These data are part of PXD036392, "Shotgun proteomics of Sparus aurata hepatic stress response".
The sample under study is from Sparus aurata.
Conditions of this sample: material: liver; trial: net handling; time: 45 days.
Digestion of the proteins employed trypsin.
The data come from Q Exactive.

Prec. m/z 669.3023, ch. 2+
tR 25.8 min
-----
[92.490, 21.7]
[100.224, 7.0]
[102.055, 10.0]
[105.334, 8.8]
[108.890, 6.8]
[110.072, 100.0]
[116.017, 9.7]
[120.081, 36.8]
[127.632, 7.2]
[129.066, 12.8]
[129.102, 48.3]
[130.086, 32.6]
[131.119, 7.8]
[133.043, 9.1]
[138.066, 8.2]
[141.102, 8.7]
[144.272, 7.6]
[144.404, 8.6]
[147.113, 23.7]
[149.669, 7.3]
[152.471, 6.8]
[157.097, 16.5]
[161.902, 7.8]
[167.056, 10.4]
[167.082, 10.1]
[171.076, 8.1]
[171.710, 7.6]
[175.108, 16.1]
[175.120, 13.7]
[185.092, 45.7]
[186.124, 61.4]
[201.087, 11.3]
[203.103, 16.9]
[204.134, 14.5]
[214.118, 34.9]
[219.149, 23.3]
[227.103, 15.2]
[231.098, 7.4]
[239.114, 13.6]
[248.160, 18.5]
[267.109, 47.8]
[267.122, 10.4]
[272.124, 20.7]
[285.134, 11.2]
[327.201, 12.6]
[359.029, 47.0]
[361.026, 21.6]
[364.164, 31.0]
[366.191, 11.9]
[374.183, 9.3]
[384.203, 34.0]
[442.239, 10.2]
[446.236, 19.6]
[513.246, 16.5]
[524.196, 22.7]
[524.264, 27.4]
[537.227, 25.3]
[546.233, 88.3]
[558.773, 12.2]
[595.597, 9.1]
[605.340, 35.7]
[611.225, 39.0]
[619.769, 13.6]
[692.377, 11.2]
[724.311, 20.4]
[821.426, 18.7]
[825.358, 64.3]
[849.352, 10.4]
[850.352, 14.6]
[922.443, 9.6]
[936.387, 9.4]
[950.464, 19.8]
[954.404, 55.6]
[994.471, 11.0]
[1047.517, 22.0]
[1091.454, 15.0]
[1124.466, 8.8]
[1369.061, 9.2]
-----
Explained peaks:
| m/z | ion |
|---|---|
| 147.113 | y(1) |
| 204.134 | y(2) |
| 364.164 | y(3) |
| 524.196 | y(4) |
| 611.225 | y(5) |
| 724.311 | y(6) |
| 825.358 | y(7) |
| 954.404 | y(8) |
| 1091.454 | y(9) |
| 546.233 | y(9)(2+) |
| 619.769 | y(10)(2+) |
| 384.203 | b(3) |
| 513.246 | b(4) |
| 129.102 | y(1)-18 |
| 130.086 | y(1)-17 |
| 186.124 | y(2)-18 |
| 936.387 | y(8)-18 |
| 537.227 | y(9)-18(2+) |
| 366.191 | b(3)-18 |
| 219.149 | a(2) |
| 203.103 | internal ET-28 |
| 231.098 | internal ET |
| 239.114 | internal HE-28 |
| 267.109 | internal HE |
| 285.134 | internal FH |
| 102.055 | imm E |
| 110.072 | imm H |
| 120.081 | imm F |
| 133.043 | imm C(cam) |
Sequences that fit:
* VFHETLSC[+57.0215]C[+57.0215]GK (confidence 99%)
Modified residues: carbamidomethylation on C8 and carbamidomethylation on C9; Calculated monoisotopic mass: 1336.5904 Da; Matched intensity: 56%; Bonds covered: 10 of 10; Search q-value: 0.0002; Source protein: Tetraspanin (CD81, A0A671U7Q3); Position in protein: 154-164; Protein's organism: Sparus aurata; Precursor neutral mass: 1336.590 Da; Order not shown by the fragments: none